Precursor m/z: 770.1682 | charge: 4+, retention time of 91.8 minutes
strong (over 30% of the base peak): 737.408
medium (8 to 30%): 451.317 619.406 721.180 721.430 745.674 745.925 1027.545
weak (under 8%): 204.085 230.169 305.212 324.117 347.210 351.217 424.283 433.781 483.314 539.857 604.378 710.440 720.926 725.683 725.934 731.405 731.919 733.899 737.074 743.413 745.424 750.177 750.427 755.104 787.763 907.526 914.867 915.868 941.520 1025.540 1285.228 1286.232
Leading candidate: (+304.21)-K(+304.21)EVIEAS(+79.97)DK(+304.21)EGLS(+79.97)PAK(+304.21) (leaning)
Precursor neutral mass: 3076.644 Da
Ion assignments: prec-H3PO4^4 at 745.674, prec-H3PO4^4 isotope at 745.925, y3 at 619.406, y1 at 451.317, b5^2 at 604.378, b3^2 at 483.314, b4^2 at 539.857, y8-H3PO4^2 at 710.440, y8-H2O^2 at 750.427, tag ion at 305.212, b8-H3PO4^2 at 731.919, b2^2 at 433.781

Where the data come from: Sample details: fraction: 6. The peptides come from proteins digested with trypsin. Spectra were acquired by HCD fragmentation.